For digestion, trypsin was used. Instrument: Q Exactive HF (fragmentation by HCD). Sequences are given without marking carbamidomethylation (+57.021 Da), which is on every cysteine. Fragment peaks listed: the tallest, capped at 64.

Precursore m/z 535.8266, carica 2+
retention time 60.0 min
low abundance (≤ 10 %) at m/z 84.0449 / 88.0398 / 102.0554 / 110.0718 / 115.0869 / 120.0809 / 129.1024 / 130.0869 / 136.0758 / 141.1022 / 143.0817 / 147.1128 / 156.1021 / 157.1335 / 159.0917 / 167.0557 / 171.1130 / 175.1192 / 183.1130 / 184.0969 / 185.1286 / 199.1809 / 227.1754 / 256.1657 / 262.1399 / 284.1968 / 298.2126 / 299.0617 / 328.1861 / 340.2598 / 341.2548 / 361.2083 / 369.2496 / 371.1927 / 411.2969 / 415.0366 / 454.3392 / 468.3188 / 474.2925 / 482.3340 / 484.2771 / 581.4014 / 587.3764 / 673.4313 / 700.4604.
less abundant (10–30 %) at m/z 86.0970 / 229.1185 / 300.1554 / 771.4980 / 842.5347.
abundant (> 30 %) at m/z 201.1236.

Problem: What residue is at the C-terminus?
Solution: Lysine (K)

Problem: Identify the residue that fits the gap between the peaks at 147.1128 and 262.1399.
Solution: The gap equals 115.0271 and corresponds to aspartate (D), which has a residue mass of 115.0269.

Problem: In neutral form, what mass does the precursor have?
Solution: (m/z − 1.00728) × 2 = 1069.639 Da.

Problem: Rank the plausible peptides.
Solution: DIAALLLVDK (0.99)

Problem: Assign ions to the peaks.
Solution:
  86.10 imm. L/I
  88.04 a1
  115.09 internal AA-CO
  129.10 y1-H2O
  130.09 y1-NH3
  143.08 internal AA
  147.11 y1
  157.13 internal IA-CO
  185.13 internal IA
  199.18 internal LL-CO
  201.12 a2
  227.18 internal LL
  229.12 b2
  256.17 internal IAA
  262.14 y2
  298.21 internal ALL
  300.16 b3
  328.19 internal LVD
  340.26 internal LLL
  361.21 y3
  369.25 internal IAAL
  371.19 b4
  411.30 internal ALLL
  474.29 y4
  484.28 b5
  587.38 y5
  700.46 y6
  771.50 y7
  842.53 y8